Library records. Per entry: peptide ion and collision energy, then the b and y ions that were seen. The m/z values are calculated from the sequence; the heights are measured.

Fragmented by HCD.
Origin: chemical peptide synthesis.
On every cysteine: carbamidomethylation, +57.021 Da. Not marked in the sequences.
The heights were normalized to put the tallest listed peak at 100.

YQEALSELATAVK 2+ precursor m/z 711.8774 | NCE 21
147.113	11	y1
246.181	5	y2
292.129	100	b2
317.218	7	y3
418.266	13	y4
421.172	34	b3
489.303	10	y5
492.209	26	b4
566.316	1	y11^2+
602.387	9	y6
605.293	24	b5
630.346	11	y12^2+
692.325	5	b6
731.430	14	y7
818.462	56	y8
821.368	3	b7
931.546	29	y9
934.452	3	b8
1002.583	30	y10
1005.489	4	b9
1106.536	2	b10
1131.626	78	y11
1259.684	1	y12
1276.642	4	b12

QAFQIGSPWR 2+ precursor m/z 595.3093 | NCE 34
175.119	13	y1
200.103	17	b2
347.171	26	b3
361.198	1	y2
475.230	4	b4
545.283	13	y4
602.305	100	y5
715.389	56	y6
843.447	33	y7
990.516	51	y8
1061.553	9	y9

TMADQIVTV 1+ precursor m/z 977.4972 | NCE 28
233.095	20	b2
304.133	15	b3
419.159	27	b4
547.218	65	b5
660.302	100	b6
759.371	35	b7
860.418	27	b8

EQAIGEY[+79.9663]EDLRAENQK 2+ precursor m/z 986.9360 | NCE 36
147.113	6	y1
258.108	80	b2
329.146	85	b3
389.214	12	y3
589.294	20	y5
673.293	7	y10^2+
745.395	26	y6
766.325	43	y12^2+
822.867	7	y13^2+
858.479	100	y7
973.506	23	y8
1102.549	10	y9
1345.578	18	y10
1531.642	55	y12

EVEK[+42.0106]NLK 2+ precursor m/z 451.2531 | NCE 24
147.113	24	y1
229.118	9	b2
260.197	15	y2
272.676	2	y4^2+
337.198	24	y5^2+
374.240	46	y3
386.732	7	y6^2+
544.345	58	y4
673.388	100	y5
772.456	4	y6